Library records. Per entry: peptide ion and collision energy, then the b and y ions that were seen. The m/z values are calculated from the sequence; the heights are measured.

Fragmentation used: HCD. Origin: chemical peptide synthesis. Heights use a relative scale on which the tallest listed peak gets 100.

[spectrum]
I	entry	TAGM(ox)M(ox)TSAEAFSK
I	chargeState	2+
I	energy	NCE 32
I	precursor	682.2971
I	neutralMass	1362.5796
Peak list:
- (147.113,32) "y1"
- (173.092,46) "b2"
- (230.114,49) "b3"
- (234.145,84) "y2"
- (377.149,26) "b4"
- (381.213,54) "y3"
- (452.250,44) "y4"
- (494.226,10) "y9^2+"
- (524.184,6) "b5"
- (567.744,25) "y10^2+"
- (581.293,32) "y5"
- (596.255,27) "y11^2+"
- (631.773,11) "y12^2+"
- (652.330,32) "y6"
- (739.362,86) "y7"
- (840.410,100) "y8"
- (912.344,6) "b9"
- (983.381,6) "b10"
- (987.445,76) "y9"
- (1134.481,6) "y10"
- (1191.502,25) "y11"

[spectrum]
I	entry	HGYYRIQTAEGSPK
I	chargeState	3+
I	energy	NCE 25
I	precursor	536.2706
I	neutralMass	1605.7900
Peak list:
- (147.113,3) "y1"
- (195.088,13) "b2"
- (244.166,27) "y2"
- (331.198,1) "y3"
- (339.161,1) "b5^2+"
- (358.151,4) "b3"
- (388.219,9) "y4"
- (459.733,3) "b7^2+"
- (510.257,2) "b8^2+"
- (517.262,3) "y5"
- (545.775,4) "b9^2+"
- (588.299,1) "y6"
- (610.296,20) "b10^2+"
- (625.330,10) "y11^2+"
- (638.807,16) "b11^2+"
- (682.323,66) "b12^2+"
- (689.346,4) "y7"
- (706.862,28) "y12^2+"
- (730.849,1) "b13^2+"
- (735.373,100) "y13^2+"

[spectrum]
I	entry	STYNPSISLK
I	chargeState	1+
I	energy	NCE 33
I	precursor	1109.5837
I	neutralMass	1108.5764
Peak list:
- (147.113,5) "y1"
- (189.087,6) "b2"
- (260.197,3) "y2"
- (347.229,25) "y3"
- (352.150,4) "b3"
- (460.313,15) "y4"
- (466.193,28) "b4"
- (547.345,3) "y5"
- (563.246,8) "b5"
- (644.398,100) "y6"
- (650.278,11) "b6"
- (758.441,16) "y7"
- (763.362,8) "b7"
- (850.394,7) "b8"
- (921.504,7) "y8"

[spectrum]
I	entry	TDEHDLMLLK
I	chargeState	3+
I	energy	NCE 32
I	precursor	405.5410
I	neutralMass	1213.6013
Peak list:
- (147.113,100) "y1"
- (187.144,2) "y3^2+"
- (217.082,21) "b2"
- (242.095,3) "b4^2+"
- (260.197,62) "y2"
- (299.609,8) "b5^2+"
- (373.281,32) "y3"
- (435.249,50) "y7^2+"
- (478.213,3) "b8^2+"
- (483.183,5) "b4"
- (499.771,9) "y8^2+"
- (504.321,24) "y4"
- (557.284,32) "y9^2+"
- (598.210,23) "b5"
- (617.405,14) "y5"
- (711.294,25) "b6"
- (732.432,28) "y6"
- (842.335,11) "b7"
- (869.491,9) "y7"

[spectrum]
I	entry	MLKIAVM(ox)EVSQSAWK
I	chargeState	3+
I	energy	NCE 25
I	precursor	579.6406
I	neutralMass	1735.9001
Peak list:
- (147.113,18) "y1"
- (245.132,16) "b2"
- (246.134,2) "y4^2+"
- (328.712,3) "b6^2+"
- (333.192,13) "y2"
- (353.680,4) "y6^2+"
- (373.227,2) "b3"
- (402.230,12) "b7^2+"
- (404.229,4) "y3"
- (466.751,20) "b8^2+"
- (486.311,3) "b4"
- (491.261,14) "y4"
- (516.285,4) "b9^2+"
- (541.253,12) "y9^2+"
- (557.348,10) "b5"
- (559.801,3) "b10^2+"
- (619.320,13) "y5"
- (656.416,21) "b6"
- (667.346,2) "b12^2+"
- (682.848,1) "y12^2+"
- (706.352,100) "y6"
- (746.895,33) "y13^2+"
- (803.437,29) "y14^2+"
- (803.452,29) "b7"
- (805.420,25) "y7"
- (932.494,26) "b8"
- (934.463,33) "y8"
- (1031.563,4) "b9"
- (1081.498,3) "y9"
- (1251.604,2) "y11"
- (1364.688,1) "y12"

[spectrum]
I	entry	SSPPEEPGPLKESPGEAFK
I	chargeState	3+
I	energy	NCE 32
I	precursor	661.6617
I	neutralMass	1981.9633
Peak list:
- (147.113,19) "y1"
- (175.071,15) "b2"
- (183.113,2) "y3^2+"
- (294.181,15) "y2"
- (324.671,4) "y6^2+"
- (365.218,15) "y3"
- (496.756,9) "y9^2+"
- (551.282,4) "y5"
- (601.824,4) "y11^2+"
- (630.335,7) "y12^2+"
- (648.335,29) "y6"
- (678.862,44) "y13^2+"
- (735.367,28) "y7"
- (743.383,8) "y14^2+"
- (807.904,9) "y15^2+"
- (856.430,100) "y16^2+"
- (864.410,33) "y8"
- (904.957,43) "y17^2+"
- (992.505,13) "y9"
- (1356.716,11) "y13"

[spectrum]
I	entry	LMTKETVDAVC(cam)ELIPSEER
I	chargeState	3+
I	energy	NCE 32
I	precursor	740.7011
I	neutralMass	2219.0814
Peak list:
- (175.119,11) "y1"
- (245.132,5) "b2"
- (304.162,9) "y2"
- (309.148,10) "y5^2+"
- (433.204,2) "y3"
- (459.734,2) "b8^2+"
- (495.252,5) "b9^2+"
- (520.236,7) "y4"
- (544.786,2) "b10^2+"
- (603.317,4) "b5"
- (617.289,100) "y5"
- (704.365,3) "b6"
- (730.373,23) "y6"
- (803.433,5) "b7"
- (843.457,15) "y7"
- (918.460,7) "b8"
- (972.500,13) "y8"
- (988.486,2) "y17^2+"
- (989.497,13) "b9"
- (1088.566,11) "b10"
- (1132.530,14) "y9"
- (1377.639,4) "b12"

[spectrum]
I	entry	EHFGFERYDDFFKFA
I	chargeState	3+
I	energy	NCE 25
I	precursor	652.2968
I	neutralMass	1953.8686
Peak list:
- (237.123,86) "y2"
- (267.109,100) "b2"
- (365.218,16) "y3"
- (414.177,30) "b3"
- (452.209,1) "b7^2+"
- (471.199,2) "b4"
- (512.287,3) "y4"
- (526.740,1) "y8^2+"
- (533.741,1) "b8^2+"
- (591.254,4) "b9^2+"
- (604.790,4) "y9^2+"
- (618.267,1) "b5"
- (648.768,18) "b10^2+"
- (659.355,7) "y5"
- (669.312,6) "y10^2+"
- (722.302,23) "b11^2+"
- (742.846,4) "y11^2+"
- (747.310,1) "b6"
- (771.357,34) "y12^2+"
- (774.382,3) "y6"
- (795.836,22) "b12^2+"
- (844.891,61) "y13^2+"
- (859.884,14) "b13^2+"
- (889.409,1) "y7"
- (1052.472,1) "y8"
- (1181.501,1) "b9"
- (1296.528,2) "b10"
- (1443.596,3) "b11"
- (1590.665,2) "b12"

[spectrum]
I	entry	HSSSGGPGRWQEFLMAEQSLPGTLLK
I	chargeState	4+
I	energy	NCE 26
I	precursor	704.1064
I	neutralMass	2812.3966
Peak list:
- (147.113,15) "y1"
- (187.144,4) "y3^2+"
- (225.098,6) "b2"
- (260.197,5) "y2"
- (314.705,18) "y6^2+"
- (373.281,3) "y3"
- (422.859,3) "b12^3+"
- (471.881,5) "b13^3+"
- (478.792,4) "y9^2+"
- (509.576,4) "b14^3+"
- (531.350,3) "y5"
- (553.256,4) "b15^3+"
- (569.263,4) "b11^2+"
- (576.935,4) "b16^3+"
- (628.403,100) "y6"
- (633.784,20) "b12^2+"
- (644.352,8) "y12^2+"
- (691.646,10) "b19^3+"
- (707.318,30) "b13^2+"
- (729.341,5) "b20^3+"
- (741.487,13) "y7"
- (763.860,100) "b14^2+"
- (828.519,24) "y8"
- (829.381,44) "b15^2+"
- (863.776,11) "y24^3+"
- (864.899,39) "b16^2+"
- (889.771,5) "b25^3+"
- (929.420,22) "b17^2+"
- (956.578,11) "y9"
- (993.450,5) "b18^2+"
- (1036.966,8) "b19^2+"
- (1085.620,5) "y10"
- (1156.657,3) "y11"

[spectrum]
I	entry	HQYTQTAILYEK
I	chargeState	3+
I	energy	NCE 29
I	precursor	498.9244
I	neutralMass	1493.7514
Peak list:
- (147.113,57) "y1"
- (265.622,8) "b4^2+"
- (266.125,25) "b2"
- (276.155,26) "y2"
- (276.655,8) "y4^2+"
- (329.651,6) "b5^2+"
- (333.197,5) "y5^2+"
- (380.175,12) "b6^2+"
- (415.693,4) "b7^2+"
- (429.188,21) "b3"
- (439.219,65) "y3"
- (530.236,31) "b4"
- (552.303,100) "y4"
- (665.387,94) "y5"
- (736.424,46) "y6"
- (759.342,14) "b6"
- (830.379,19) "b7"
- (837.472,41) "y7"
- (943.463,4) "b8"